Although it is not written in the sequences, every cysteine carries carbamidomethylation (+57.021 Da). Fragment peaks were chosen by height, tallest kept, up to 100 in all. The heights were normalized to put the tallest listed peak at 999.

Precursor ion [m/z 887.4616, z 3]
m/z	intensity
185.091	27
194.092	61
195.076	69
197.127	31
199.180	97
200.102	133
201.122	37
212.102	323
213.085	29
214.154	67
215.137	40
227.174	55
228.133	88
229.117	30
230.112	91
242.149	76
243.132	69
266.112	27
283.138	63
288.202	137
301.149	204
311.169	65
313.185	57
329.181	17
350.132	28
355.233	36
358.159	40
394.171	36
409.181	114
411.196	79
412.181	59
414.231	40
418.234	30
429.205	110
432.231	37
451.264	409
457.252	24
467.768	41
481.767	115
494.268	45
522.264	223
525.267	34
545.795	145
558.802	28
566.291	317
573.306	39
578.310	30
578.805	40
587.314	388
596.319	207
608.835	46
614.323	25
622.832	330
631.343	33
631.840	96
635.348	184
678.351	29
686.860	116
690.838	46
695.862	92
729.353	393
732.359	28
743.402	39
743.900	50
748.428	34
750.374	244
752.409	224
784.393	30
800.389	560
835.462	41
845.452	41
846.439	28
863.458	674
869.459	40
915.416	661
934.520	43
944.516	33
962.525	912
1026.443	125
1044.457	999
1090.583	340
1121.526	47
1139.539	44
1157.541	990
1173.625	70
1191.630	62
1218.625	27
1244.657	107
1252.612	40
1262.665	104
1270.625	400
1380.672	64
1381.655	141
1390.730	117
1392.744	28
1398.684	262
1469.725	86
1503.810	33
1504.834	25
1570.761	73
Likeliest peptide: N(+0.98)GVHIIDLVQTAQLLEDAYDYLR
Reliability: 0.80
Other contenders: something unlisted, 0.20
Precursor neutral mass: 2659.363 Da
What each peak is:
y2 288.202
y3 451.264
y4 566.291
y5 729.353
y6 800.389
y7 915.416
y8 1044.457
y9 1157.541
y10 1270.625
y11 1398.684
y12 1469.725
y13 1570.761
y21++ 1244.657
b4 409.181
b5 522.264
b6 635.348
b7 750.374
b8 863.458
b8++ 432.231
b9 962.525
b9++ 481.767
b10 1090.583
b10++ 545.795
b11 1191.630
b11++ 596.319
b12 1262.665
b12++ 631.840
b13 1390.730
b13++ 695.862
b14 1503.810
b14++ 752.409
y8-H2O 1026.443
y9-H2O 1139.539
y10-H2O 1252.612
y11-H2O 1380.672
y11-NH3 1381.655
y11-H2O++ 690.838
b7-H2O 732.359
b8-H2O 845.452
b8-NH3 846.439
b9-H2O 944.516
b11-H2O 1173.625
b11-H2O++ 587.314
b12-H2O++ 622.832
b13-H2O++ 686.860
b14-H2O++ 743.402
b14-NH3++ 743.900
a5 494.268
a8 835.462
II-CO internal 199.180
AQ internal 200.102
ID-CO internal 201.122
QT-H2O internal 212.102
QL-CO internal 214.154
LE-CO internal 215.137
II internal 227.174
VQ internal 228.133
ID internal 229.117
QT internal 230.112
QL internal 242.149
LE internal 243.132
QTA-H2O internal 283.138
QTA internal 301.149
VQT-H2O internal 311.169
AQL internal 313.185
VQT internal 329.181
DAY internal 350.132
QLL internal 355.233
LED internal 358.159
TAQL internal 414.231
QTAQ internal 429.205

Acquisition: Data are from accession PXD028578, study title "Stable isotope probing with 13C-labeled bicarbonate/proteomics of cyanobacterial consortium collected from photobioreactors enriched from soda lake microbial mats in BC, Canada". The sample was prepared from Phormidium sp. OSCR. Experimental condition: material: cell pellet; treatment: 13C-bicarbonate (2% 13C); setting: stirred photobioreactor, 16:8 h light:dark. Proteins were cut into peptides with trypsin. The fragmentation method was HCD, and the measurements were made on Q Exactive.